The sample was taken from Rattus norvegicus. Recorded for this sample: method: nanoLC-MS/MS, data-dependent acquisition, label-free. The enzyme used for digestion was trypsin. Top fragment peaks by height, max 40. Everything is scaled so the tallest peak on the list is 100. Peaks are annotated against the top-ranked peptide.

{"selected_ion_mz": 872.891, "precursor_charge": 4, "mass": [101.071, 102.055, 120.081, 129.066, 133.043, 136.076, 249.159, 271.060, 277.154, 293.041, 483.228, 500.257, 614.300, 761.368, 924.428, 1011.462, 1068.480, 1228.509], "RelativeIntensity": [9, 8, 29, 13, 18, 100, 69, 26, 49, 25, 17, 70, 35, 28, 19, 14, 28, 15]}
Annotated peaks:
- immonium Q, 101.071
- immonium E, 102.055
- immonium F, 120.081
- int GA, 129.066
- immonium C(cam), 133.043
- immonium Y, 136.076
- a2+, 249.159
- b2+, 277.154
- y4-NH3+, 483.228
- y4+, 500.257
- y5+, 614.300
- y6+, 761.368
- y7+, 924.428
- y8+, 1011.462
- y9+, 1068.480
- y10+, 1228.509
Candidate peptides: {"IYVDAVINHMC[+57.0215]GVGAEAGQSSTC[+57.0215]GSYFNPNNR": "probable"}
PTMs: carbamidomethylation on C11 and carbamidomethylation on C23
Calculated mass: 3487.5344 Da
Explained intensity: 91%
Backbone bonds with an ion: 8 of 31